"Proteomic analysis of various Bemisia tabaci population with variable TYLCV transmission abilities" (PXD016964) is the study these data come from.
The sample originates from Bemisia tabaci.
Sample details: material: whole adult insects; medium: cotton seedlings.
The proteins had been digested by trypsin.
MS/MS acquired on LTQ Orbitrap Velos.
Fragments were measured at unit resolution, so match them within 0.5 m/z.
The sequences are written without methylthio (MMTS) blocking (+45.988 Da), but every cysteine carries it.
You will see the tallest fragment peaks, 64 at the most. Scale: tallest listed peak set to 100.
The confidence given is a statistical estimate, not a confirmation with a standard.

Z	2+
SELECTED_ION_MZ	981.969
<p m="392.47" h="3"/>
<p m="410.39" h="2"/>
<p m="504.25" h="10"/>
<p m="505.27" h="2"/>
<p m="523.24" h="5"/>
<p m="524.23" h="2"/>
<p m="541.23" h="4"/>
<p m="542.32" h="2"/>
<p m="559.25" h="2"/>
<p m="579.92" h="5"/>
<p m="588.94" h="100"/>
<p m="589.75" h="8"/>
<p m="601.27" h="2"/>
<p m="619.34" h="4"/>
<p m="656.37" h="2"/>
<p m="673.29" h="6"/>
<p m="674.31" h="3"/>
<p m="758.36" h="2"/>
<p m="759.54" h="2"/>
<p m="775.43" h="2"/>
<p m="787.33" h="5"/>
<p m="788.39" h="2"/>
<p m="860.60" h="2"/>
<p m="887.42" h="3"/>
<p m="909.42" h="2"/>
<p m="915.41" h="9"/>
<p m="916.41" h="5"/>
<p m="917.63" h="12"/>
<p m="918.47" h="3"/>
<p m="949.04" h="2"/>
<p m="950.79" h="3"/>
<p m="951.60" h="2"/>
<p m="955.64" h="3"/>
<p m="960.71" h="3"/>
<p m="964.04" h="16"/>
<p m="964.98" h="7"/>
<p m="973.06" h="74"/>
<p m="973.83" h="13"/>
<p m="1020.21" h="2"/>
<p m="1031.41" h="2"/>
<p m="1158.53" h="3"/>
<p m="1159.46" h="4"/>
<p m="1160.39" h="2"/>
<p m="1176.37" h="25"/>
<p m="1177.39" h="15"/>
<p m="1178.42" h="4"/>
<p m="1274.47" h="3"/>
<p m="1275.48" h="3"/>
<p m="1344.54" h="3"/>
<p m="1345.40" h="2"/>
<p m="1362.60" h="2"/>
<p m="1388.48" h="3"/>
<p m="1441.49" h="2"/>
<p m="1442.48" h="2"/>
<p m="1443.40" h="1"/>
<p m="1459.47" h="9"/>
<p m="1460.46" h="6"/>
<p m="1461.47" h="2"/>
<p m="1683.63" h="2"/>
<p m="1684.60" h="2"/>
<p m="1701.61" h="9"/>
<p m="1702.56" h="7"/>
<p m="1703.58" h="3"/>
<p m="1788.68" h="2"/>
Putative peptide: ENTTIIDGAGSERDIESR - confident, 99%
Mods: none
Monoisotopic mass: 1961.9290 Da
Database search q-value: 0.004
Fragment assignments:
  504.25 y4+
  505.27 y4+ 13C
  541.23 b5-H2O+
  559.25 b5+
  588.94 y11++
  601.27 y5-H2O+
  619.34 y5+
  775.43 y6+
  787.33 b7+
  788.39 b7+ 13C
  860.60 y16++
  915.41 b9+
  916.41 b9+ 13C
  917.63 y17++
  973.06 parent-H2O++
  1158.53 y11-H2O+
  1159.46 y11-NH3+
  1160.39 y11-NH3+ 13C
  1176.37 y11+
  1177.39 y11+ 13C
  1274.47 y12-NH3+
  1275.48 y12-NH3+ 13C
  1344.54 b13+
  1345.40 b13+ 13C
  1441.49 b14-H2O+
  1459.47 b14+
  1460.46 b14+ 13C
  1683.63 b16-H2O+
  1701.61 b16+
  1702.56 b16+ 13C
  1788.68 b17+